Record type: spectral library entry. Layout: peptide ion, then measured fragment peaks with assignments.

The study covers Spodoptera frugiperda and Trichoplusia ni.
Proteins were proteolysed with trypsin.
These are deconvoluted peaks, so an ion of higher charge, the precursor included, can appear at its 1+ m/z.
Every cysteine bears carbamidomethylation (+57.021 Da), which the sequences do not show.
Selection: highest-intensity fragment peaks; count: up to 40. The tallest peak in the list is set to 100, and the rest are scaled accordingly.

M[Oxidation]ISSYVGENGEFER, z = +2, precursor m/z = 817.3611
125.859 4
129.103 4
136.076 23 Y immonium
141.101 4
169.134 23
175.119 23 y1
197.131 5
200.333 6
211.107 4
223.745 5
226.117 20
233.132 69 a2
261.127 34 b2
271.002 6
284.160 6 b3-CH4SO
299.065 6
451.231 9 y3
637.311 6
751.341 8 y6
769.447 12
833.446 23
937.408 100 y8
1036.475 65 y9
1199.531 11 y10
1278.614 8
1286.567 53 y11
1330.470 6
1373.595 53 y12
1375.605 10
1459.652 6
Probability correct: 99%

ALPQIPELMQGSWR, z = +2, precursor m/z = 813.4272
157.134 1 a2
198.124 3 internal PQ-CO
226.119 34 internal PQ
339.203 13 internal LPQ
410.240 4 b4
505.252 1 y4
764.350 1 y6
877.420 2 y7
1006.492 1 y8
1086.512 1 y9-NH3
1103.530 100 y9
1216.618 13 y10
1344.668 1 y11
1441.713 5 y12
Probability correct: 99%

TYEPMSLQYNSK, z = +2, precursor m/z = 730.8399
120.694 3
129.102 4 y1-H2O
133.218 3
136.075 9 Y immonium
175.119 4
237.124 100 a2
238.046 4
265.118 43 b2
340.138 5
430.110 4
511.252 9 y4
534.266 5 y9²⁺
639.311 15 y5
752.403 6 y6
839.424 26 y7
840.445 5
871.747 5
970.463 7 y8
1067.521 77 y9
1130.479 5
1150.027 5
1184.488 5
1196.558 16 y10
Probability correct: 99%

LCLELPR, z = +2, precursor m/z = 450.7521
120.081 3
129.102 2
131.118 24
133.044 3 C(cam) immonium
136.076 2
147.424 3
157.134 10
169.181 2
175.119 4 y1
197.128 3
239.176 12
246.127 20 a2
255.147 17 y2-NH3
257.095 5
272.172 9 y2
274.122 21 b2
352.262 4
361.214 3
364.023 4
385.206 4 y6-H2O²⁺
385.257 15 y3
394.210 9 y6²⁺
496.297 3
514.299 42 y4
627.385 100 y5
787.414 48 y6
Probability correct: 99%

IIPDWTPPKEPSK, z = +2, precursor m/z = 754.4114
129.102 3 y1-H2O
134.957 2
139.548 2
141.321 2
147.112 3 y1
149.971 2
159.091 4 W immonium
171.398 2
199.181 18 a2
213.087 11 internal PD
226.202 2
227.176 4 b2
228.033 2
261.155 2
323.209 5 internal PPK
331.198 10 y3
391.727 2 y7²⁺
399.165 14 internal PDW
452.251 4 internal PPKE
500.216 11 internal PDWT
517.760 2
685.394 3 y6
738.347 3
782.440 100 y7
879.911 3
883.486 11 y8
951.458 5
1069.566 9 y9
1184.587 3 y10
1281.649 86 y11
Probability correct: 99%